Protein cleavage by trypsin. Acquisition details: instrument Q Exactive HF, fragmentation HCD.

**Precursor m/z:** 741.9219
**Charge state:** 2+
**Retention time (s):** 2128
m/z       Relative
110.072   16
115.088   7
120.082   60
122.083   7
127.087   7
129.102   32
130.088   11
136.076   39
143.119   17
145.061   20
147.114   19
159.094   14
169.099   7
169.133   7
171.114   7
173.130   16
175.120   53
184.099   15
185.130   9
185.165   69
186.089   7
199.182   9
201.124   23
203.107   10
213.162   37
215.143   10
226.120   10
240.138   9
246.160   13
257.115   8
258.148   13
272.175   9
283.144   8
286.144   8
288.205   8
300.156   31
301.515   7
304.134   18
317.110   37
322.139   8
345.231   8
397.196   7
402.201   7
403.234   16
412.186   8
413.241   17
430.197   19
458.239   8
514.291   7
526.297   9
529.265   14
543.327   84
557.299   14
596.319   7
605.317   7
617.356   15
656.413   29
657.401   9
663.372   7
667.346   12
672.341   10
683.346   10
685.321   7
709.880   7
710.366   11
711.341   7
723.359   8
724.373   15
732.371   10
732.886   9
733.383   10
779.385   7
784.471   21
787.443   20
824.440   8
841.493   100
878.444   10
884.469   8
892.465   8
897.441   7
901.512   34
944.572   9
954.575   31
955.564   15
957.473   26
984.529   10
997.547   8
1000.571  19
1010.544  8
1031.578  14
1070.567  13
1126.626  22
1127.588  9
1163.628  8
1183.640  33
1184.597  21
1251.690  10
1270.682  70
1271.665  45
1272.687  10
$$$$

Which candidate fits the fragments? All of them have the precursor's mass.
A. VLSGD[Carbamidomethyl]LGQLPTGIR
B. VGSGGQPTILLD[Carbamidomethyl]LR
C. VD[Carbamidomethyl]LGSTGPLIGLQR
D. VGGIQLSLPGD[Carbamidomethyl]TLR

Answer: A

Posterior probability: 0.90
What each peak is:
| m/z | ion |
|---|---|
| 175.12 | y1 |
| 185.17 | a2 |
| 213.16 | b2 |
| 258.15 | int. LSG |
| 288.21 | y2 |
| 317.11 | int. SGD[Carbamidomethyl] |
| 430.20 | int. LSGD[Carbamidomethyl] |
| 526.30 | y5-NH3 |
| 529.27 | b5 |
| 543.33 | y5 |
| 656.41 | y6 |
| 784.47 | y7 |
| 841.49 | y8 |
| 954.58 | y9 |
| 1126.63 | y10 |
| 1183.64 | y11 |
| 1270.68 | y12 |